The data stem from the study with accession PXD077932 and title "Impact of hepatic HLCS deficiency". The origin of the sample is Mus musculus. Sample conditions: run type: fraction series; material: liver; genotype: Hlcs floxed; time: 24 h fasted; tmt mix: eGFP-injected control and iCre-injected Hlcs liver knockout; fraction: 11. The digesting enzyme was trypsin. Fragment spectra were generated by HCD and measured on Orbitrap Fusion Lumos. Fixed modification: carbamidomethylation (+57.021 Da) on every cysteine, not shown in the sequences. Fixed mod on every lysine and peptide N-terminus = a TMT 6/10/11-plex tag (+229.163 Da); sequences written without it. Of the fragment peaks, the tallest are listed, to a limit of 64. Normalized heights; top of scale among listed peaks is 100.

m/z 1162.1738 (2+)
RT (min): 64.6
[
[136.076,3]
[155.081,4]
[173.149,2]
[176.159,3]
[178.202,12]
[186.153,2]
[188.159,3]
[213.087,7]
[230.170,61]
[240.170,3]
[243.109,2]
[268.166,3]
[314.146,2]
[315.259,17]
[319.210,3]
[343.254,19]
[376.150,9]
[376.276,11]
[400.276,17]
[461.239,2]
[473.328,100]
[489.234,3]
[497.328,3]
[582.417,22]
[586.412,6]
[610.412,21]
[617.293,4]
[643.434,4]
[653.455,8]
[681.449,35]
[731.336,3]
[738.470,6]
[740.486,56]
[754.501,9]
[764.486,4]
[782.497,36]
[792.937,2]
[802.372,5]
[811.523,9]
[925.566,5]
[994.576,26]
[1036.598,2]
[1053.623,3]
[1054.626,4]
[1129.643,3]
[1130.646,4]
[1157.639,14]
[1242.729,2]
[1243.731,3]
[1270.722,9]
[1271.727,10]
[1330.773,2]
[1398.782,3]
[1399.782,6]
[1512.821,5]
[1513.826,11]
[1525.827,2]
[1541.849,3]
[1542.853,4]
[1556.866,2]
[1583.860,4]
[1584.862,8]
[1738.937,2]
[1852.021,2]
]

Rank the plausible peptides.
1) IGPIATPDYIQNAPGLPK - 99%

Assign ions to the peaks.
mz,ion
473.33,y2
230.17,tag ion
740.49,y5
782.50,b6
681.45,b5
994.58,b8
582.42,a4
610.41,b4
343.25,b1
400.28,b2
315.26,a1
1157.64,b9
376.28,y1
1271.73,b10+i
811.52,y6
376.15,int(PDY)
754.50,a6
1270.72,b10
653.46,a5
213.09,int(PD)
586.41,y3
1512.82,b12
925.57,y7
1542.85,y12+i
1583.86,b13
617.29,int(PDYIQ)
764.49,b6-H2O
643.43,y4
1130.65,a9+i
155.08,int(GP)
1054.63,y8+i
497.33,b3
136.08,immonium Y
1398.78,b11
1541.85,y12
1053.62,y8
268.17,int(GPI)
489.23,int(PDYI)
1129.64,a9
1243.73,a10+i
731.34,int(PDYIQN)
243.11,int(QN)
1036.60,y8-NH3
314.15,int(QNA)
1242.73,a10

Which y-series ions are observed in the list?
y1, y2, y3, y4, y5, y6, y7, y8 and y12.

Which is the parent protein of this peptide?
Acetyl-coenzyme A synthetase, cytoplasmic (Acss2, Q9QXG4), residues 639 to 656 (other genes whose proteins hold it: 1).